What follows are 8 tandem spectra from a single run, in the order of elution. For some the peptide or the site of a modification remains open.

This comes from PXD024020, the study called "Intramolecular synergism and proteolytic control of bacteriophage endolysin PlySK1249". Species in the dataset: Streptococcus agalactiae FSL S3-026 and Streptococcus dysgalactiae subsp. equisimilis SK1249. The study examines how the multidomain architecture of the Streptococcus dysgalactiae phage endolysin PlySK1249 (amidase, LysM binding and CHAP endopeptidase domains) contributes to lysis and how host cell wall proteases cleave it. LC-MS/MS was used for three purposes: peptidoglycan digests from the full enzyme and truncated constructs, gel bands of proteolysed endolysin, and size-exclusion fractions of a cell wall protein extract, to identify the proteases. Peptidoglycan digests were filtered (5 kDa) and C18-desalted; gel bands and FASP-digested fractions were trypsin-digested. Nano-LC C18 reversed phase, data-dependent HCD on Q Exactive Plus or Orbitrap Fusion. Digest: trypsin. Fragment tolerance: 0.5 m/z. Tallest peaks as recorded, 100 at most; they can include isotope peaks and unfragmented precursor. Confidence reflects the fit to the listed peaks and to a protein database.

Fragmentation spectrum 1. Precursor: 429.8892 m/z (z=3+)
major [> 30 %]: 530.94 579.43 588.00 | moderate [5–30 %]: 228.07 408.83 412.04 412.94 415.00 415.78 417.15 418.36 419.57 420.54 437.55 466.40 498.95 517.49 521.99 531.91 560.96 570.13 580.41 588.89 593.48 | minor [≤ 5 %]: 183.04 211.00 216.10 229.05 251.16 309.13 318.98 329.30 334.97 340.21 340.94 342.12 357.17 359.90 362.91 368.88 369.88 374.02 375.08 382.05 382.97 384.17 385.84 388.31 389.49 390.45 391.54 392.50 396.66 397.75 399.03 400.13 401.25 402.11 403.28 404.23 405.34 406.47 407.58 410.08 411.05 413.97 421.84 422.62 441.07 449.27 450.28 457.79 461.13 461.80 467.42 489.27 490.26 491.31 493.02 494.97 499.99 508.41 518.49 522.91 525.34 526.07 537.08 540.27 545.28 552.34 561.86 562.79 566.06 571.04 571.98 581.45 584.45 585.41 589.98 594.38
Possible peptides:
- INEGQEKDLNK: 90%
Assigned peaks:
ion	m/z
b2	228.07
y8^2+	466.40
y4	489.27
y4 isotope	490.26
y9-18^2+	521.99
y9^2+	530.94
y10^2+	588.00

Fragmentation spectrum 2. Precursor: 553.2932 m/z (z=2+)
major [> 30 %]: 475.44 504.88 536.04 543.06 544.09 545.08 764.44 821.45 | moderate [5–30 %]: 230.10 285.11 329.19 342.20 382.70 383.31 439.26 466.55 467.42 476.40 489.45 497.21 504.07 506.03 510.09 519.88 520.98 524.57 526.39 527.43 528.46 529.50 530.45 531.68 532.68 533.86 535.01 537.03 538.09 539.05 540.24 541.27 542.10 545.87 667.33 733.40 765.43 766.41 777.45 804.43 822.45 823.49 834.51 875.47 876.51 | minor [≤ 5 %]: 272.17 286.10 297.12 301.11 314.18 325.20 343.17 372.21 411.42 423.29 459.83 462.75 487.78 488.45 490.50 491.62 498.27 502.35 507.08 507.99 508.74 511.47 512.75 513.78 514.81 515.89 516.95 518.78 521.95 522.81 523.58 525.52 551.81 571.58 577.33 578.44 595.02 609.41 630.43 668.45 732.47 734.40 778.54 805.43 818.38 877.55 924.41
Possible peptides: no reliable match

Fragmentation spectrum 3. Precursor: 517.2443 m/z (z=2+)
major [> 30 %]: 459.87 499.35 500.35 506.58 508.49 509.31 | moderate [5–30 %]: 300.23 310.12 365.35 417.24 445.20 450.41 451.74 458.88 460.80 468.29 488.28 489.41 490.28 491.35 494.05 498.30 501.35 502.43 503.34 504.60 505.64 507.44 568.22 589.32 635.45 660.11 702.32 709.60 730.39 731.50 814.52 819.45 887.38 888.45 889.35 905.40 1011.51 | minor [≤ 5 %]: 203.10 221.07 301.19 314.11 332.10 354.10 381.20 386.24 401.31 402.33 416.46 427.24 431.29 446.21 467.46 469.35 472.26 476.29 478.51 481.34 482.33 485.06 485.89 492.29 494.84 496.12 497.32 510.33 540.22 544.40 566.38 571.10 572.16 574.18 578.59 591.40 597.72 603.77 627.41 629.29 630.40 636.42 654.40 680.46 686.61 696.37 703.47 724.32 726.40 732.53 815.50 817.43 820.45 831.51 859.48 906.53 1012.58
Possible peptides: unknown

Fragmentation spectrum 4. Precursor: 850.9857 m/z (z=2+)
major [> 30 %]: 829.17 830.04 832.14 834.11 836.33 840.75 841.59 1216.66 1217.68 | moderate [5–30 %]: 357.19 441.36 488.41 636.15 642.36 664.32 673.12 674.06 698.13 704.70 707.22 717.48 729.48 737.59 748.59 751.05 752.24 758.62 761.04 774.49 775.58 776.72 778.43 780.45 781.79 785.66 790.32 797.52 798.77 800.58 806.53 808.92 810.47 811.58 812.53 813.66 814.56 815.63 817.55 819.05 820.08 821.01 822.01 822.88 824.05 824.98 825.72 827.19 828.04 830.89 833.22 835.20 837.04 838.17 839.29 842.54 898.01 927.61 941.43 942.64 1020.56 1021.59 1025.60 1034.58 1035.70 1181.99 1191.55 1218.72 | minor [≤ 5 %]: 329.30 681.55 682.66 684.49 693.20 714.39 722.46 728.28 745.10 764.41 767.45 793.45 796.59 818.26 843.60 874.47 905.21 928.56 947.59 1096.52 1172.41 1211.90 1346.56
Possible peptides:
- SLGVKPVFVPTTAQTR: 80%
Assigned peaks:
ion	m/z
a4	329.30
b4	357.19
b7-17	664.32
y12^2+	673.12
b7	681.55
y14^2+	751.05
y7	774.49
b8-18	810.47
p-18^2+	841.59
b9	927.61
b9 isotope	928.56
y9	1020.56
y9 isotope	1021.59
y11	1216.66
y11 isotope	1217.68

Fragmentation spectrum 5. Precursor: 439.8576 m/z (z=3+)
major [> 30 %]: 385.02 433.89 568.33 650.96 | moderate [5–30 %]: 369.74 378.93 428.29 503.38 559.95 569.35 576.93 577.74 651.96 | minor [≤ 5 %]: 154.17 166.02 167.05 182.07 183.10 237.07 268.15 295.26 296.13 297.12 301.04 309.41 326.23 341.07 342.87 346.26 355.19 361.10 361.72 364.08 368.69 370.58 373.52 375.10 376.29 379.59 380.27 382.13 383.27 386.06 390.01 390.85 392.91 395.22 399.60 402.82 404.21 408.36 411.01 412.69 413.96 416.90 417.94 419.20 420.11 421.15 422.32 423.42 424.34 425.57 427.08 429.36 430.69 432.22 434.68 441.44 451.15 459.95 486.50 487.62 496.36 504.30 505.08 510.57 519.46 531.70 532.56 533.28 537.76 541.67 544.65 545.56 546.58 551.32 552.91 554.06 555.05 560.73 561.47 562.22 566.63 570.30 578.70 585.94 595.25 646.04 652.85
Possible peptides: unassigned

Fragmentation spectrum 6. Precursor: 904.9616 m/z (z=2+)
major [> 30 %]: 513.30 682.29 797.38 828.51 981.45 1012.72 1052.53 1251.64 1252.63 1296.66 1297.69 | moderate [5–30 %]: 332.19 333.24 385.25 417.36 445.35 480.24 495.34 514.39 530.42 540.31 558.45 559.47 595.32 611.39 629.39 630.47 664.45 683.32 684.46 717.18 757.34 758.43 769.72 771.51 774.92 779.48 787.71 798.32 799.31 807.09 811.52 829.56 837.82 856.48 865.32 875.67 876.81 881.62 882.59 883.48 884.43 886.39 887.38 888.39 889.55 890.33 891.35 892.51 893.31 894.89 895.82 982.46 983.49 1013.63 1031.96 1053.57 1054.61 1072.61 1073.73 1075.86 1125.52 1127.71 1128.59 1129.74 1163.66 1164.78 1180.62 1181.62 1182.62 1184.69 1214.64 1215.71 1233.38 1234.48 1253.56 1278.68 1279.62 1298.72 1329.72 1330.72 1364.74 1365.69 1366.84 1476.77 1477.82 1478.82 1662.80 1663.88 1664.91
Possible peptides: not identified

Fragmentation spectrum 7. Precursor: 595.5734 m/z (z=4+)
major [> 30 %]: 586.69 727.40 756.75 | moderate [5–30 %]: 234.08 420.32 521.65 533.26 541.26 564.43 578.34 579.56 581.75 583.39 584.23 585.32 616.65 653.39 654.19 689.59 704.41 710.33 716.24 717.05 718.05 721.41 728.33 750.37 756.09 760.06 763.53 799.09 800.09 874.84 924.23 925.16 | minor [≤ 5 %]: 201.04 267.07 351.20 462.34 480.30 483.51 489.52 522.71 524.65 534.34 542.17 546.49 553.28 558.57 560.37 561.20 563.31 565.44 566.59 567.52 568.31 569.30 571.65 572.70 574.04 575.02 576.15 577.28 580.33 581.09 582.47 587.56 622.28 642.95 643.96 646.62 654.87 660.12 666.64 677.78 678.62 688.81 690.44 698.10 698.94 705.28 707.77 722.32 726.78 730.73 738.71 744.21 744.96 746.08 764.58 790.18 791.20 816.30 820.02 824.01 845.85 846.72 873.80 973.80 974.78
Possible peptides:
- ISSDIVSDDKLKEFLGVIADSK: 75%
Assigned peaks:
ion	m/z
b2	201.04
y2	234.08
y4	420.32
y5	533.26
y5 isotope	534.34
b13^2+ or b20^3+	716.24
y20^3+	727.40
y21^3+	756.09
b17^2+	924.23

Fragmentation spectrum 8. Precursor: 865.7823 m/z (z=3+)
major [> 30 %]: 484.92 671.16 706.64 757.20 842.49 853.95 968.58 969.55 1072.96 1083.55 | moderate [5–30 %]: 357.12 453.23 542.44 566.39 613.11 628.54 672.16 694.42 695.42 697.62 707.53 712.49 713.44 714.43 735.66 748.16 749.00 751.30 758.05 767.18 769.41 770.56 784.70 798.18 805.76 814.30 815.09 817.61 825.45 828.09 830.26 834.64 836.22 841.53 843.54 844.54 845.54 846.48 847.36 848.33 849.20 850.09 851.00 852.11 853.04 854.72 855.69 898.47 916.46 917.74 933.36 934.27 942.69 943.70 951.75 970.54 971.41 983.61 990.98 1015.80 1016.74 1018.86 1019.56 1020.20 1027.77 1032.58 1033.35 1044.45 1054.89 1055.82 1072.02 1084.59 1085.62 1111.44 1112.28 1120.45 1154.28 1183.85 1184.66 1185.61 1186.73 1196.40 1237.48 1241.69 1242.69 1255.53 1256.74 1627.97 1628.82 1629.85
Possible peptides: no peptide assigned